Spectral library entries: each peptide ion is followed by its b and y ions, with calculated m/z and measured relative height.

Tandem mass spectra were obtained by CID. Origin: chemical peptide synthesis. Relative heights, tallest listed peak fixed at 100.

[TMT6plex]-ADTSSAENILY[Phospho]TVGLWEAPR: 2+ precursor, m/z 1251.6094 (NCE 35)
416.234:38.0% "b2"
472.251:14.0% "y4"
517.282:8.0% "b3"
604.314:5.0% "b4"
636.295:7.0% "y10^2"
658.331:77.0% "y5"
691.346:12.0% "b5"
692.837:5.0% "y11^2"
749.379:11.0% "y12^2"
762.383:15.0% "b6"
771.415:20.0% "y6"
806.400:25.0% "y13^2"
828.436:99.0% "y7"
891.426:56.0% "b7"
906.440:22.0% "y15^2"
927.505:50.0% "y8"
949.956:4.0% "y16^2"
993.472:9.0% "y17^2"
1005.469:87.0% "b8"
1028.552:77.0% "y9"
1043.996:12.0% "y18^2"
1101.509:46.0% "y19^2"
1118.553:100.0% "b9"
1231.637:98.0% "b10"
1271.582:37.0% "y10"
1384.666:45.0% "y11"
1474.666:55.0% "b11"
1497.750:30.0% "y12"
1575.714:18.0% "b12"
1611.793:37.0% "y13"
1674.782:6.0% "b13"
1731.804:9.0% "b14"
1740.836:6.0% "y14"
1811.873:23.0% "y15"
1844.888:44.0% "b15"
1898.905:16.0% "y16"
1985.937:21.0% "y17"

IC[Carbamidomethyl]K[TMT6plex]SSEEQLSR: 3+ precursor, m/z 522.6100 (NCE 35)
175.119:6.0% "y1"
252.150:1.0% "y4^2"
262.151:8.0% "y2"
274.122:11.0% "b2"
316.194:21.0% "b3^2"
359.710:8.0% "b4^2"
375.235:10.0% "y3"
381.193:2.0% "y6^2"
403.226:6.0% "b5^2"
424.709:3.0% "y7^2"
467.747:7.0% "b6^2"
468.225:8.0% "y8^2"
503.294:23.0% "y4"
532.268:3.0% "b7^2"
596.297:9.0% "b8^2"
631.380:6.0% "b3"
632.336:33.0% "y5"
646.854:100.0% "y9^2"
652.840:5.0% "b9^2"
696.356:7.0% "b10^2"
718.412:7.0% "b4"
726.869:39.0% "y10^2"
761.379:33.0% "y6"
805.444:1.0% "b5"
848.411:13.0% "y7"
935.443:13.0% "y8"

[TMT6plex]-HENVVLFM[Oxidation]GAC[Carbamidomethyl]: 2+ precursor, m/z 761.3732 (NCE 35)
250.086:2.3% "y2"
307.107:4.6% "y3"
367.229:2.3% "b1"
404.729:6.9% "b5^2"
454.142:14.9% "y4"
461.271:23.0% "b6^2"
496.272:4.6% "b2"
534.806:18.4% "b7^2"
601.211:34.5% "y5"
608.323:34.5% "b8^2"
610.315:8.0% "b3"
636.834:100.0% "b9^2"
672.353:77.0% "b10^2"
709.383:32.2% "b4"
714.295:32.2% "y6"
808.451:57.5% "b5"
813.363:10.3% "y7"
912.432:8.0% "y8"
921.536:66.7% "b6"
1026.475:4.6% "y9"
1068.604:35.6% "b7"
1155.517:2.3% "y10"
1215.639:16.1% "b8"
1272.661:2.3% "b9"
1343.698:4.6% "b10"

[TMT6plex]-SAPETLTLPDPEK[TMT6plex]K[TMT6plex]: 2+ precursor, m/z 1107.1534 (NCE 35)
376.276:3.0% "y1"
388.239:3.0% "b2"
614.335:4.0% "b4"
715.382:8.0% "b5"
733.534:7.0% "y2"
800.490:3.0% "y10^2"
828.466:8.0% "b6"
913.537:6.0% "y12^2"
919.519:2.0% "b13^2"
929.514:15.0% "b7"
949.056:2.0% "y13^2"
959.629:100.0% "y4"
1042.598:21.0% "b8"
1074.656:2.0% "y5"
1171.709:28.0% "y6"
1254.678:45.0% "b10"
1284.793:4.0% "y7"
1385.840:6.0% "y8"
1480.773:1.0% "b12"
1498.925:3.0% "y9"
1599.972:1.0% "y10"
1826.068:3.0% "y12"
1838.031:2.0% "b13"

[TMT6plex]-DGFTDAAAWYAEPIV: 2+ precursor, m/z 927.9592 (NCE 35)
328.223:57.0% "y3"
345.197:3.0% "b1"
457.266:9.0% "y4"
528.303:9.0% "y5"
549.287:2.0% "b3"
650.335:3.0% "b4"
691.366:57.0% "y6"
765.362:12.0% "b5"
836.399:6.0% "b6"
877.445:24.0% "y7"
907.436:21.0% "b7"
948.483:7.0% "y8"
978.473:36.0% "b8"
1019.520:3.0% "y9"
1090.557:1.0% "y10"
1164.552:92.0% "b9"
1327.616:22.0% "b10"
1398.653:15.0% "b11"
1510.721:2.0% "y14"
1527.695:100.0% "b12"

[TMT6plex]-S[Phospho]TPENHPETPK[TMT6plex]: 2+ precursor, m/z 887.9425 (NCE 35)
376.276:27.0% "y1"
397.169:13.0% "b1"
400.739:40.0% "y5^2"
469.269:3.0% "y6^2"
473.328:67.0% "y2"
488.210:2.0% "b6^2"
498.216:7.0% "b2"
526.290:4.0% "y7^2"
574.376:32.0% "y3"
590.812:2.0% "y8^2"
595.269:6.0% "b3"
601.258:2.0% "b8^2"
639.338:9.0% "y9^2"
651.782:1.0% "b9^2"
689.862:14.0% "y10^2"
700.308:34.0% "b10^2"
703.419:3.0% "y4"
724.312:11.0% "b4"
800.472:100.0% "y5"
937.530:14.0% "y6"
975.413:42.0% "b6"
1051.573:15.0% "y7"
1072.466:2.0% "b7"
1201.509:15.0% "b8"
1277.669:48.0% "y9"
1302.557:5.0% "b9"
1378.716:15.0% "y10"
1399.609:2.0% "b10"

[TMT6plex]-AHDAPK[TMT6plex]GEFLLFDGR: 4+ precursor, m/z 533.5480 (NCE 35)
175.119:3.0% "y1"
219.637:2.0% "b2^2"
232.140:6.0% "y2"
247.622:4.0% "y4^2"
277.150:13.0% "b3^2"
301.207:2.0% "b1"
304.164:5.0% "y5^2"
312.669:17.0% "b4^2"
347.167:10.0% "y3"
360.219:6.0% "b6^3"
360.706:2.0% "y6^2"
379.226:3.0% "b7^3"
422.240:23.0% "b8^3"
434.240:1.0% "y7^2"
438.266:2.0% "b2"
471.263:100.0% "b9^3"
494.236:47.0% "y4"
498.761:2.0% "y8^2"
503.287:27.0% "y11^3"
508.957:97.0% "b10^3"
527.272:5.0% "y9^2"
539.824:3.0% "b6^2"
546.652:32.0% "b11^3"
553.293:4.0% "b3"
568.335:2.0% "b7^2"
595.675:6.0% "b12^3"
607.320:29.0% "y5"
610.995:2.0% "y14^3"
624.330:11.0% "b4"
632.856:8.0% "b8^2"
634.017:14.0% "b13^3"
653.024:9.0% "b14^3"
705.901:2.0% "y10^2"
706.390:13.0% "b9^2"
720.404:9.0% "y6"
721.383:7.0% "b5"
754.427:36.0% "y11^2"
762.932:23.0% "b10^2"
789.946:1.0% "y12^2"
819.474:6.0% "b11^2"
847.459:1.0% "y13^2"
867.472:4.0% "y7"
893.009:1.0% "b12^2"
979.033:2.0% "b14^2"
1053.536:1.0% "y9"

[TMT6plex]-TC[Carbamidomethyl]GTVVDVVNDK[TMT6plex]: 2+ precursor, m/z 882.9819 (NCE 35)
331.218:6.0% "b1"
376.276:79.0% "y1"
459.758:2.0% "y6^2"
491.303:14.0% "y2"
548.270:4.0% "b3"
605.346:26.0% "y3"
649.318:21.0% "b4"
704.414:22.0% "y4"
748.386:33.0% "b5"
803.482:86.0% "y5"
847.455:29.0% "b6"
918.509:30.0% "y6"
962.481:100.0% "b7"
1017.578:29.0% "y7"
1061.550:21.0% "b8"
1116.646:15.0% "y8"
1160.618:21.0% "b9"
1217.694:4.0% "y9"
1274.661:23.0% "b10"
1389.688:79.0% "b11"
1434.746:14.0% "y11"